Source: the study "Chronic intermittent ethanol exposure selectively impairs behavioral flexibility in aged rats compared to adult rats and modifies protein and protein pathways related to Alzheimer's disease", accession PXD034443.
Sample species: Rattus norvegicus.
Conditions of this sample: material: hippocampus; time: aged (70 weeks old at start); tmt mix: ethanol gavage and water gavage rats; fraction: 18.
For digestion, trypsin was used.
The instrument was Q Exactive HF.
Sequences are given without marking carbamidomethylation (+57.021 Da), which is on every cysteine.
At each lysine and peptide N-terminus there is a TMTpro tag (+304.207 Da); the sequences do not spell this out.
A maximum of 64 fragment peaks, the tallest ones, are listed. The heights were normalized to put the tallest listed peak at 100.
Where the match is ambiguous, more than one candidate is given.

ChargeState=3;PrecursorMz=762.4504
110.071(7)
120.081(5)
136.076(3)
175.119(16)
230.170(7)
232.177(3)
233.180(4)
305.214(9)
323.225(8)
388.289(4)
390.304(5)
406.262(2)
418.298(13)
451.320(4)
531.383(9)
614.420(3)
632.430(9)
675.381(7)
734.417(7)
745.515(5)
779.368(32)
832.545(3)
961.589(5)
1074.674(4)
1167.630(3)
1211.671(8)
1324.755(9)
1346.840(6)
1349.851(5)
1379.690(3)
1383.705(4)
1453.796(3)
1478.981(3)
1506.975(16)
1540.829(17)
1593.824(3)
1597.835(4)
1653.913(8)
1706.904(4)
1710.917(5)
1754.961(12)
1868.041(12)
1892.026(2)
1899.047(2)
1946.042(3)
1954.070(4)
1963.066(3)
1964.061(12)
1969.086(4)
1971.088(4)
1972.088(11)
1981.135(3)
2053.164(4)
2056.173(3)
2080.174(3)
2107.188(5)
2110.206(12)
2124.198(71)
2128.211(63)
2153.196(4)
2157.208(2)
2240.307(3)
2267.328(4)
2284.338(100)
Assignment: LLTISELKPTYQDR (0.99)
Theoretical neutral mass: 2284.3288 Da | Intensity explained: 33% | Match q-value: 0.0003 | Precursor neutral mass: 2284.329 Da
Fragment ions: imm(Y) 136.08 | y1+ 175.12 | intact tag 305.21 | a1+ 390.30 | b1+ 418.30 | b2+ 531.38 | b3-H2O+ 614.42 | b3+ 632.43 | b4+ 745.52 | y6+ 779.37 | b5+ 832.55 | b6+ 961.59 | b7+ 1074.67 | y7+ 1211.67 | y8+ 1324.76 | y9+ 1453.80 | a8+ 1478.98 | b8+ 1506.98 | y10+ 1540.83 | y11+ 1653.91 | y12+ 1754.96 | y13+ 1868.04